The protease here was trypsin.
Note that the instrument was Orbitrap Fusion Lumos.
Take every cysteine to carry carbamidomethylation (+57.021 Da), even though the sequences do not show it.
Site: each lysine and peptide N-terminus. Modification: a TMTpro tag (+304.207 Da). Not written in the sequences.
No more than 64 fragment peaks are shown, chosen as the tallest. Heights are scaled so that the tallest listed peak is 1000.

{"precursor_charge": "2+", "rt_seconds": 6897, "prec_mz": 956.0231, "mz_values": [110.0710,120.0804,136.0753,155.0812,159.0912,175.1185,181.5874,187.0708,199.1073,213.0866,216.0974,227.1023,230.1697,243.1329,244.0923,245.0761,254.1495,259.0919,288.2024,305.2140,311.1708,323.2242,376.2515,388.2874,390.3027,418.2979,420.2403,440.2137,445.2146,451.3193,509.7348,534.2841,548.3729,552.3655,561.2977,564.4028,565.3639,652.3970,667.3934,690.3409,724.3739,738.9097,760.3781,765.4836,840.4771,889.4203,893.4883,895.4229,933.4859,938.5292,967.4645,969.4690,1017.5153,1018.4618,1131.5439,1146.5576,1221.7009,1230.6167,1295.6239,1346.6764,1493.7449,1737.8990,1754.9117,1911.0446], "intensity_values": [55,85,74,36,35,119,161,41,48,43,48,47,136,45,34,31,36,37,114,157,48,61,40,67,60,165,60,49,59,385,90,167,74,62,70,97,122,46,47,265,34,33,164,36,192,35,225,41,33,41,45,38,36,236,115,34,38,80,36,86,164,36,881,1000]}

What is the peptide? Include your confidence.
LFSLELVDESGEIR (firm, 99%)

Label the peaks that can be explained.
p (1911.0446), y6 (690.3409), b1 (418.2979), y13 (1493.7449), tag ion (305.2140), b2 (565.3639), y1 (175.1185), y2 (288.2024), y12 (1346.6764), imm. F (120.0804), y5 (561.2977), a1 (390.3027), b3 (652.3970), b8 (1221.7009), b4 (765.4836), y9 (1017.5153), y10 (1146.5576)

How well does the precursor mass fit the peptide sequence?
Theoretical m/z = 956.0234, thus error = -0.3 ppm.

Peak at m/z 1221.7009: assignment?
m/z 1221.7009 is assigned as b8, that is, the first 8 residues (LFSLELVD), charge 1+.

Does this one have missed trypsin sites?
No site was missed.

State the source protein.
Replication protein A 70 kDa DNA-binding subunit (Rpa1, Q8VEE4), residues 230 to 243.